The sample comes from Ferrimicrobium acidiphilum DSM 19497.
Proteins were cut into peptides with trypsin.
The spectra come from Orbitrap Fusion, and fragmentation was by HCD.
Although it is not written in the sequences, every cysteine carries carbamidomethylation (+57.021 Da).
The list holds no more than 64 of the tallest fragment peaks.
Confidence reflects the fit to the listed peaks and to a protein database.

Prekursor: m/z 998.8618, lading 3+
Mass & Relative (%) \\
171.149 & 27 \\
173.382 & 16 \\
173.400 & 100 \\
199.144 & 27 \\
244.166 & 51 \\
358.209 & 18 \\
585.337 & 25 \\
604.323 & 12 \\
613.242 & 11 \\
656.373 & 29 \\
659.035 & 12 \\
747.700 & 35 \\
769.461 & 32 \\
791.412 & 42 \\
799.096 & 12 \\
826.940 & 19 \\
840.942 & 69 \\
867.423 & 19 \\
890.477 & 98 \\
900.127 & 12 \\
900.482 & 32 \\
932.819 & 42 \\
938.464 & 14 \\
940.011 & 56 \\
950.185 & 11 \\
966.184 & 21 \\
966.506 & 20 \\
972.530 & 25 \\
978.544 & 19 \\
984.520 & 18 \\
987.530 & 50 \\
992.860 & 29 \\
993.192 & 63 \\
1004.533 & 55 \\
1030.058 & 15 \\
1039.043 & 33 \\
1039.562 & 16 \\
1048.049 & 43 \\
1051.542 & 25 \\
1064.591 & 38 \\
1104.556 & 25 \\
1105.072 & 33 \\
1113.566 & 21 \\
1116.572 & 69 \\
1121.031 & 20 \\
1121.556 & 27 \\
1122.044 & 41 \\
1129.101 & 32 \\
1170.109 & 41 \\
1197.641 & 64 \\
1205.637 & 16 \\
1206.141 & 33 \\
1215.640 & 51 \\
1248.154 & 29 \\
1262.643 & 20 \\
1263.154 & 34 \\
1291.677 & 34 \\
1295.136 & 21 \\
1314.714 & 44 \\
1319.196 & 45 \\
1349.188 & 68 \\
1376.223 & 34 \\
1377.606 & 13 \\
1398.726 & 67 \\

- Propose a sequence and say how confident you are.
  VVVDSTHEALRPNYVVVESMLANLNPK (prob. 0.99)

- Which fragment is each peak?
  890.48: b16(2+) | 1116.57: y10 | 840.94: b15(2+) | 1349.19: y24(2+) | 1398.73: y25(2+) | 1197.64: y21(2+) | 993.19: p-NH3(3+) | 940.01: b17(2+) | 1004.53: b18(2+) | 1215.64: y11 | 244.17: y2 | 987.53: y9 | 1319.20: b24(2+) | 1314.71: y12 | 1048.05: b19(2+) | 932.82: y25(3+) | 791.41: b14(2+) | 1170.11: b21(2+) | 1064.59: y19(2+) | 1376.22: b25(2+) | 1291.68: y23(2+) | 1263.15: b23(2+) M+1 | 1206.14: b22(2+) M+1 | 1039.04: b19-H2O(2+) | 1129.10: y20(2+) | 769.46: y7 | 1248.15: y22(2+) | 992.86: p-H2O(3+) | 656.37: y6 | 199.14: b2 | 171.15: a2 | 585.34: y5 | 972.53: y17(2+) | 1104.56: b20-H2O(2+) | 1051.54: b10 | 1113.57: b20(2+) | 1262.64: b23(2+) | 867.42: b8 | 358.21: y3 | 1205.64: b22(2+) | 938.46: b9 | 604.32: b11(2+)